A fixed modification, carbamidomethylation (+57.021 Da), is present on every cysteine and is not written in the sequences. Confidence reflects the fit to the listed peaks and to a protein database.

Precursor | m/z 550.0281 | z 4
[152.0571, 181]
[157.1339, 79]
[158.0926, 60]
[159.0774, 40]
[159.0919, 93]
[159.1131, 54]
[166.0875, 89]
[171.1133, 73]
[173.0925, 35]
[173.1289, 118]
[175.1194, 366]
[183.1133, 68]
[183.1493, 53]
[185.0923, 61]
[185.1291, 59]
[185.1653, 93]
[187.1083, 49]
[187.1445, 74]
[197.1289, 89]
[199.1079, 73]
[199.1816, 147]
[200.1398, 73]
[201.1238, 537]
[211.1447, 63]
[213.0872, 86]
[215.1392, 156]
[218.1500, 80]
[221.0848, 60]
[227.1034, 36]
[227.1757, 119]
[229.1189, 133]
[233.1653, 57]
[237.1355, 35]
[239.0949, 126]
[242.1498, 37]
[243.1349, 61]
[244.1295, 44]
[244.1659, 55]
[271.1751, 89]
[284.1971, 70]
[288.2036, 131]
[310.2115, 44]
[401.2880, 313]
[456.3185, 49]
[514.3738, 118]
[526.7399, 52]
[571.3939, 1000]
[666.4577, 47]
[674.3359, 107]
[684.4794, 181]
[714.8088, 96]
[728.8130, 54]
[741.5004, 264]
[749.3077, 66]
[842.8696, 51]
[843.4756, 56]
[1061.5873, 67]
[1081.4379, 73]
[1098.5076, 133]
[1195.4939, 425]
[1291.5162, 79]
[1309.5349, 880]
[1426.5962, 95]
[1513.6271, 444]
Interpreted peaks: 571.39 -> y(5), 1309.53 -> b(13), 201.12 -> a(2), 1513.63 -> b(15), 1195.49 -> b(12), 175.12 -> y(1), 401.29 -> y(3), 741.50 -> y(7), 684.48 -> y(6), 215.14 -> internal-LT, 199.18 -> internal-LL-CO, 229.12 -> b(2), 288.20 -> y(2), 227.18 -> internal-LL, 514.37 -> y(4), 197.13 -> internal-LT-H2O, 271.18 -> y(2)-NH3, 1291.52 -> b(13)-H2O, 187.14 -> internal-LT-CO, 171.11 -> internal-AV, 284.20 -> internal-LGL, 158.09 -> y(1)-NH3, 159.11 -> internal-VS-CO, 187.11 -> internal-VS, 173.09 -> internal-TA
Assignment: DLTAVSNNAGVDNFGLGLLLR with a calcium ion in place of two protons (+37.947 Da); the site is not settled, probability 90%
Protein match: Succinyl-CoA:3-ketoacid coenzyme A transferase 1, mitochondrial (Oxct1, Q9D0K2)
Taxon: Mus musculus
Neutral mass: 2196.083 Da

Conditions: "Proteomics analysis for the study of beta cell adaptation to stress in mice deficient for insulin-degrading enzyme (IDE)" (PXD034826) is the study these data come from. Sampled organism(s): Mus musculus. Experimental condition: strain: NOD; material: pancreatic islets. Protease: trypsin. What were the spectra measured on? timsTOF. These are deconvoluted peaks, so an ion of higher charge, the precursor included, can appear at its 1+ m/z.